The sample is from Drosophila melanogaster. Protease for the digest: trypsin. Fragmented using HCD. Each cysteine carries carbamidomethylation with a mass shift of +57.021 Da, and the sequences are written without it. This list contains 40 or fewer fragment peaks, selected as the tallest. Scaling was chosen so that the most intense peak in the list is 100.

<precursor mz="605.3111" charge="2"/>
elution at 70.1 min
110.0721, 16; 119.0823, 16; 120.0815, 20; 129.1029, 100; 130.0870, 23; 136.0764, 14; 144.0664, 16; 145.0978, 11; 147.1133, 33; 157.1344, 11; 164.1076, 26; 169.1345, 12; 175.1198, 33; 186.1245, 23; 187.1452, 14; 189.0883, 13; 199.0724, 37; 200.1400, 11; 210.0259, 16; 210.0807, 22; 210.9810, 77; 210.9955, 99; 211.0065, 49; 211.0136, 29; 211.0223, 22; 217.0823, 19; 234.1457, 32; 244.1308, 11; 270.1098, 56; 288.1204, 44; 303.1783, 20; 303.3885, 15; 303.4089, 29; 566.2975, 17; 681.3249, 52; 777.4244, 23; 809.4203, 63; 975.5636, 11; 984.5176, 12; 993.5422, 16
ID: DTALKDFANSK (prob. 0.99)
PTMs: none | Theoretical neutral mass: 1208.6037 Da | Source protein: GH07821p (mRpS22, Q9VAY9) | Organism: Drosophila melanogaster
Peak identities: 120.08 is imm. F, 129.10 is y1-H2O+, 130.09 is y1-NH3+, 147.11 is y1+, 189.09 is a2+, 199.07 is b2-H2O+, 217.08 is b2+, 234.15 is y2+, 270.11 is b3-H2O+, 288.12 is b3+, 566.30 is y5+, 681.32 is y6+, 809.42 is y7+, 993.54 is y9+